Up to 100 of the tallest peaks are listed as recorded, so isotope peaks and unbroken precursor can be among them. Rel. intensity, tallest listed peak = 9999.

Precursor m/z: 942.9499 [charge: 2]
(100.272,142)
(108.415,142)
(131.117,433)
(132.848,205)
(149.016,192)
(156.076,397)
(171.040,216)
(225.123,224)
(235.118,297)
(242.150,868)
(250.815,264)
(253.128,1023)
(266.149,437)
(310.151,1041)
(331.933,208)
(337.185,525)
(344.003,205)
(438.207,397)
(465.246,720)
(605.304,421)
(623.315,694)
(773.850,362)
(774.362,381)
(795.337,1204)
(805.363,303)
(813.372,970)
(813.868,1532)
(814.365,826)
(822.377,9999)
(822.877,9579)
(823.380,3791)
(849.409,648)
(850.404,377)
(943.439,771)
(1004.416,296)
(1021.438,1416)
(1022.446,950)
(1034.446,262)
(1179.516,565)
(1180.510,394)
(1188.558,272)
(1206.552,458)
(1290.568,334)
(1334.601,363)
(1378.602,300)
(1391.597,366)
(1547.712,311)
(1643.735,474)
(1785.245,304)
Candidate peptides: {"LQPPAAQGTPEPC[+58.0055]VQGPH": "high, 99%"}
Mods: carboxymethylation on C13
Chemical formula: C81H125N23O27S
Precursor mass error: +0.9 ppm
Protein match: IQ domain-containing protein N (IQCN, Q9H0B3)
Protein positions: 211-228
Ion assignments:
156.08 → y1
253.13 → y2
310.15 → y3
438.21 → y4
795.34 → y7
1021.44 → y9
1179.52 → y11
1378.60 → y13
773.85 → y15++
1643.74 → y16
822.38 → y16++
242.15 → b2
235.12 → y2-H2O
1004.42 → y9-NH3
813.37 → y16-H2O++
813.87 → y16-NH3++
225.12 → b2-NH3
266.15 → PPA internal
337.19 → PPAA internal
465.25 → PPAAQ internal
814.37 → y16-NH3++ M+1
822.88 → y16++ M+1
823.38 → y16++ M+2
1022.45 → y9 M+1
1180.51 → y11 M+1

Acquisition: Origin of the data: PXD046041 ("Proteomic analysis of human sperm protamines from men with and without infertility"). Species: Homo sapiens. Sample conditions: material: sperm; extract: acid-extracted protamines, gel bands of protamine 1 and 2. Cleavage enzyme: chymotrypsin. The experiment used Orbitrap Fusion Lumos as its mass spectrometer.